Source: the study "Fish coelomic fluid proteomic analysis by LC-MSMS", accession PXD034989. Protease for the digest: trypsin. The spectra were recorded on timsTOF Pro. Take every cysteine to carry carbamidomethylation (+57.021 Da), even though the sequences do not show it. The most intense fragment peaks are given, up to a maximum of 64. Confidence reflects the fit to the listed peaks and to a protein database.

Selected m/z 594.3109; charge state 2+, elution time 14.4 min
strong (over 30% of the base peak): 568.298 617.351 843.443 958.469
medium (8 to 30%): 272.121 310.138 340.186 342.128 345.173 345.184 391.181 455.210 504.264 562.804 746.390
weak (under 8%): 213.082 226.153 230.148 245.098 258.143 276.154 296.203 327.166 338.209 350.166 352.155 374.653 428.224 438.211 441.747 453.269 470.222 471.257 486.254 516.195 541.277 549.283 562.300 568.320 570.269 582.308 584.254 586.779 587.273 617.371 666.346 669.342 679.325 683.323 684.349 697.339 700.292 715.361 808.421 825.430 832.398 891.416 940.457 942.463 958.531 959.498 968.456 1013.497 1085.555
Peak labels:
- 276.154: y2
- 391.181: y3
- 504.264: y4
- 617.351: y5
- 746.390: y6
- 843.443: y7
- 958.469: y8
- 230.148: b2
- 345.173: b3
- 684.349: b6
- 258.143: y2-H2O
- 486.254: y4-H2O
- 825.430: y7-H2O
- 940.457: y8-H2O
- 327.166: b3-H2O
- 666.346: b6-H2O
- 340.186: int(PEI)
- 342.128: int(DPE)
- 453.269: int(PEII)
- 455.210: int(DPEI)
- 470.222: int(KDPE)
- 568.298: int(PEIID)
- 697.339: int(PEIIDE)
Candidate sequences:
#1 TKDPEIIDEK (confidence 99%)
Chemical formula: C51H86N12O20
Mass error: -0.7 ppm
Precursor neutral mass: 1186.607 Da
Order not shown by the fragments: T1-K2, E9-K10